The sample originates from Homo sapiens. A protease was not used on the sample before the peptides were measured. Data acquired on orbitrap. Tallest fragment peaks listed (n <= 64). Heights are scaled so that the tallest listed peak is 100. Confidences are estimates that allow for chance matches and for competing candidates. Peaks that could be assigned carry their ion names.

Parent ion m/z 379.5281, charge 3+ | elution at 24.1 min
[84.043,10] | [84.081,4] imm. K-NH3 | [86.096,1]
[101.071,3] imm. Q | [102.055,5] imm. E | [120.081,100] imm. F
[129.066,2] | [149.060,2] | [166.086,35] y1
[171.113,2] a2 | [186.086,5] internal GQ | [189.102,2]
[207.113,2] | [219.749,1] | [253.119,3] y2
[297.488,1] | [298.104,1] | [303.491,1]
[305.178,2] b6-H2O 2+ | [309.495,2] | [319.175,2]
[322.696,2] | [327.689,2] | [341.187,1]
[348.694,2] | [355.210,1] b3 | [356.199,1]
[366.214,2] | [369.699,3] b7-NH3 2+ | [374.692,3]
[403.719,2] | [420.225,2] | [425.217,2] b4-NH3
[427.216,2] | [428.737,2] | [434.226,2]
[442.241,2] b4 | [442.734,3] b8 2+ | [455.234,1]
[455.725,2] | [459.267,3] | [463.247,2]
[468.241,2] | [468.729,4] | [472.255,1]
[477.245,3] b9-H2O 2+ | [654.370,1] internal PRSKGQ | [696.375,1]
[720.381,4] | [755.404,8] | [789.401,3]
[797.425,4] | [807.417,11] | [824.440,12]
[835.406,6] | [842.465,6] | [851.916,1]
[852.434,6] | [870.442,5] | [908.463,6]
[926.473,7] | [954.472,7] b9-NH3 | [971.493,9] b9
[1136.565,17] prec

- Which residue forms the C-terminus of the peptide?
  Phenylalanine (F)

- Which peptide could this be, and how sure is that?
  #1 TPRSKGQESF | firm

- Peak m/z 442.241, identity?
  m/z 442.241 is labelled b4, which refers to the first 4 residues (TPRS), charge 1+.

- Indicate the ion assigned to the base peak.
  m/z 120.081, ion imm. F, the immonium ion of phenylalanine.

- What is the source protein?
  Nucleophosmin (NPM1, P06748), residues 219 to 228.